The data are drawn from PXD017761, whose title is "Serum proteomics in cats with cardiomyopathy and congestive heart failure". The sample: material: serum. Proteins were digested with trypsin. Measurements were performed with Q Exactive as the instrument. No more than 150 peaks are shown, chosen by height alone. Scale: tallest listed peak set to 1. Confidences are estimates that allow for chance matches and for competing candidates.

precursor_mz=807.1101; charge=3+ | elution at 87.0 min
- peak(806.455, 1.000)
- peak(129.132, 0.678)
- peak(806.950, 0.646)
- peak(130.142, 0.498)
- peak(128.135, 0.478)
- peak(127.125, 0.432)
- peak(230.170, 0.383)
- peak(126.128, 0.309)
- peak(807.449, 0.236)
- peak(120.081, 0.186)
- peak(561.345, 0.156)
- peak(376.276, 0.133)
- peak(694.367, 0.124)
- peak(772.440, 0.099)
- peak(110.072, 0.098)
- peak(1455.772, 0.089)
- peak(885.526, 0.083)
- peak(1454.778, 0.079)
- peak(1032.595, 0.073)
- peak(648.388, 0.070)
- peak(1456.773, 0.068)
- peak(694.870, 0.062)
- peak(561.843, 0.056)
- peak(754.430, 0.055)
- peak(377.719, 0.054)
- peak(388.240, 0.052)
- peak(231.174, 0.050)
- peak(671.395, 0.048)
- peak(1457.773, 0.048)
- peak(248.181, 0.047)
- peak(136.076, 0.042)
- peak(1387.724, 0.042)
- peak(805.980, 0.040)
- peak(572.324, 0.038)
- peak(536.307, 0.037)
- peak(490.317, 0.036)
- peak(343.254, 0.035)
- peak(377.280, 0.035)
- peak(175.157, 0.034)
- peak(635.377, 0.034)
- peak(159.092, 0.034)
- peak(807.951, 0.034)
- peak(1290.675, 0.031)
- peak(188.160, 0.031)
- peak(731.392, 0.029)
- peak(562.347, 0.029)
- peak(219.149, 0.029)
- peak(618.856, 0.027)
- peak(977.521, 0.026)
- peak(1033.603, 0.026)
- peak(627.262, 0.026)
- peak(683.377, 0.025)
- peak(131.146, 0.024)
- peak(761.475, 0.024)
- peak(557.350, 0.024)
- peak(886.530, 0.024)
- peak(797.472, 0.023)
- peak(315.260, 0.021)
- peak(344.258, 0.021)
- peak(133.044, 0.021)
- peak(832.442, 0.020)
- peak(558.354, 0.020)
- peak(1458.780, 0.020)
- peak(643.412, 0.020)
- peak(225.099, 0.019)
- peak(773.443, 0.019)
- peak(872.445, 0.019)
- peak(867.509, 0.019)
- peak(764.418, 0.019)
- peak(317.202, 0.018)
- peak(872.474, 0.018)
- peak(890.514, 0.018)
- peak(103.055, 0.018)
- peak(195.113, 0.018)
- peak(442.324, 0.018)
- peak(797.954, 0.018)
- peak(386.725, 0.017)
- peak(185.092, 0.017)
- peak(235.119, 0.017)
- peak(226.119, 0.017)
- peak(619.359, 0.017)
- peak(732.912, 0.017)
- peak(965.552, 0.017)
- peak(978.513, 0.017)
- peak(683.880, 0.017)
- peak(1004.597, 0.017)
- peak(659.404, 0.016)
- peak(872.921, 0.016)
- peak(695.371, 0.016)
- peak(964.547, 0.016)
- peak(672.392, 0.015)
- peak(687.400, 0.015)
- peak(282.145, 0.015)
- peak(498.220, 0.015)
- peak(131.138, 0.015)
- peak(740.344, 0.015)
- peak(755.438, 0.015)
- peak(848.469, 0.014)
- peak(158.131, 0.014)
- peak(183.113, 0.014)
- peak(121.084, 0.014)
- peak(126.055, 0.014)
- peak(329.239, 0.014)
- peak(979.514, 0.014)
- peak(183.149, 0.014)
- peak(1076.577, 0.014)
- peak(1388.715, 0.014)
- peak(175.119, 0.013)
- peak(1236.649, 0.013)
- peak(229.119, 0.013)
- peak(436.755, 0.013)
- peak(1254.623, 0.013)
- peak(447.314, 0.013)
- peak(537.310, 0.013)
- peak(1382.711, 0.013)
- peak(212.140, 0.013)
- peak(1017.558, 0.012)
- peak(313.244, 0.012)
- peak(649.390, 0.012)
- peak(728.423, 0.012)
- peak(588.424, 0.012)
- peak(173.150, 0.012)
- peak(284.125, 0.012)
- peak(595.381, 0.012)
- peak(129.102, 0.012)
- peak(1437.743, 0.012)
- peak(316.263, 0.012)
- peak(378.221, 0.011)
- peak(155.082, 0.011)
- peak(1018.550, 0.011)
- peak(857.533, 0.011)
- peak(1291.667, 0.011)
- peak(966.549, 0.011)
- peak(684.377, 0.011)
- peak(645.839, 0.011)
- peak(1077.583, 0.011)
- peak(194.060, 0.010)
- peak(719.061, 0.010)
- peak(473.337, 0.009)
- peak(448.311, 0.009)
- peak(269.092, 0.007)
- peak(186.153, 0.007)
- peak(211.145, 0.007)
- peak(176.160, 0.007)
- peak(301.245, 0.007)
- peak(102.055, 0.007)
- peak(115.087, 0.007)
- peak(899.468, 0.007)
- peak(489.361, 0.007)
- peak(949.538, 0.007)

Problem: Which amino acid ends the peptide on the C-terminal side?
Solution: Lysine [K].

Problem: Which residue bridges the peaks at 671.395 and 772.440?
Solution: The match is threonine (T): gap 101.045, residue mass 101.048.

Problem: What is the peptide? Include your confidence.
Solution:
#1 [+229.1629]-SAPSVTLFPPSSEELSANK[+229.1629] (near certain, 99%)

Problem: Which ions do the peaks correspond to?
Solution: 102.055: imm E, 120.081: imm F, 121.084: imm F iso1, 126.128: reporter ion, 127.125: reporter ion, 128.135: reporter ion, 129.132: reporter ion, 130.142: reporter ion, 131.138: reporter ion, 131.146: reporter ion, 230.170: whole tag, 231.174: whole tag iso1, 282.145: int PPS, 317.202: b1, 376.276: y1, 377.280: y1 iso1, 388.240: b2, 436.755: y6-H2O 2+, 490.317: y2, 498.220: int PPSSE, 572.324: b4, 627.262: int PPSSEE, 645.839: y10 2+, 648.388: y4, 649.390: y4 iso1, 671.395: b5, 694.367: y11 2+, 694.870: y11 2+ iso1, 695.371: y11 2+ iso2, 754.430: b6-H2O, 755.438: b6-H2O iso1, 761.475: y5, 772.440: b6, 773.443: b6 iso1, 857.533: a7, 867.509: b7-H2O, 885.526: b7, 886.530: b7 iso1, 890.514: y6, 1004.597: a8, 1032.595: b8, 1033.603: b8 iso1, 1290.675: y10, 1387.724: y11

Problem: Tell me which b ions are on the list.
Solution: b1, b2, b4, b5, b6, b7 and b8.

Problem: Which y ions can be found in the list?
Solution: y1, y2, y4, y5, y6, y10 and y11.